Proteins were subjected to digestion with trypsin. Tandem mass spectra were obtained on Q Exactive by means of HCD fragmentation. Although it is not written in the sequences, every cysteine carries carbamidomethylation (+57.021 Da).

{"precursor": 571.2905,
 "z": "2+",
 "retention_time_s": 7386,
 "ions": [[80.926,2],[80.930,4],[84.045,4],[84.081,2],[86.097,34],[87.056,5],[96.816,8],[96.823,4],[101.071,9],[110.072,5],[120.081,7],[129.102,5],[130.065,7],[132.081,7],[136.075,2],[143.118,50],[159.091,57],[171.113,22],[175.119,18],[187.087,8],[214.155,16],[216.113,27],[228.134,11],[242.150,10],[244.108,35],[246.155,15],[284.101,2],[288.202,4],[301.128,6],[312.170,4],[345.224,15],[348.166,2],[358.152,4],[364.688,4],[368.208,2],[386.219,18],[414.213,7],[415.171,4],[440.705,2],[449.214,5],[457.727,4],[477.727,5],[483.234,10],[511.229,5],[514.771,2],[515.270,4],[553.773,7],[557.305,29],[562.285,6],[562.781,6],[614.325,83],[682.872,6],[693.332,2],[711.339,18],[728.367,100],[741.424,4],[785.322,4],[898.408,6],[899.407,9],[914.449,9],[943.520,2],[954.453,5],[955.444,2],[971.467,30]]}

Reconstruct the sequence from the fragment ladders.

Taking the precursor at m/z 571.2905 with its charge of 2+, we get a neutral mass of 1140.566 Da.

y series, read from the C-terminus, starting from water plus a proton (19.018):
y1 175.119: +156.101 = R
y2 246.155: +71.036 = A
y3 345.224: +99.069 = V
y5 557.305: +212.081 = a gap (could be D + P, in either order)
y6 614.325: +57.020 = G
y7 728.367: +114.042 = N
y8 914.449: +186.082 = W
y9 971.467: +57.018 = G
From the final y ion to the full peptide (MH+): 170.11 = a gap (could be A + V, or G + L/I, in either order)

Take a proton (1.007) as the start and read the b series from the N-terminus:
b2 171.113: +170.106 = a gap (could be A + V, or G + L/I, in either order)
b3 228.134: +57.021 = G
b4 414.213: +186.079 = W

Reading, N- to C-terminus: <170.106>GWNG<212.081>VAR (unresolved stretches are given as masses).

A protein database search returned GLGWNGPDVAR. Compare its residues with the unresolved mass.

The gap of 170.106 is GL, calculated 170.106.
The gap of 212.081 is PD, calculated 212.080.
The peptide's calculated mass is 1140.568 Da.

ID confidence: almost certain
Fragment matches:
mz,ion
86.10,imm. L/I
87.06,imm. N
143.12,a2
159.09,imm. W
171.11,b2
175.12,y1
216.11,internal GW-CO
228.13,b3
244.11,internal GW
246.16,y2
301.13,internal WN
345.22,y3
358.15,internal GWN
364.69,y7++
386.22,a4
414.21,b4
415.17,internal GWNG
449.21,y8-NH3++
457.73,y8++
477.73,y9-NH3++
511.23,b5-NH3
557.31,y5
562.29,p-H2O++
562.78,p-NH3++
614.33,y6
711.34,y7-NH3
728.37,y7
914.45,y8
971.47,y9